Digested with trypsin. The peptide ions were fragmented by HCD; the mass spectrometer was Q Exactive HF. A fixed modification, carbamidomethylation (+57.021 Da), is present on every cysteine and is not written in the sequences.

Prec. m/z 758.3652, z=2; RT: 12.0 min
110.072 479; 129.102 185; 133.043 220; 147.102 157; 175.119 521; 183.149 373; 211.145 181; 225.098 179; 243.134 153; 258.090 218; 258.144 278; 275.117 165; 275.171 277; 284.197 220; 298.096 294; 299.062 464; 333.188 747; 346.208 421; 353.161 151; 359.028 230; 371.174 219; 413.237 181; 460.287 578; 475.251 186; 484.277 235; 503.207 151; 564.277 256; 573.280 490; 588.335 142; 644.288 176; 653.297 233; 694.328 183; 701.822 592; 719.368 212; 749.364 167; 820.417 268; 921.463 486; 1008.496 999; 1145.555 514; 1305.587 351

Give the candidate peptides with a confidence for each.
1) LPCHSTTSGDATLR [firm]

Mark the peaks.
[(110.07, "Imm-H"), (133.04, "Imm-C(cam)"), (175.12, "y1"), (183.15, "a2"), (211.15, "b2"), (225.10, "int HS"), (258.09, "int PC"), (298.10, "int CH"), (353.16, "b3-H2O"), (371.17, "b3"), (460.29, "y4"), (564.28, "y11-H2O 2+"), (573.28, "y11 2+"), (644.29, "y12-H2O 2+"), (653.30, "y12 2+"), (701.82, "y13 2+"), (719.37, "y7"), (749.36, "precursor-H2O 2+"), (820.42, "y8"), (921.46, "y9"), (1008.50, "y10"), (1145.56, "y11"), (1305.59, "y12")]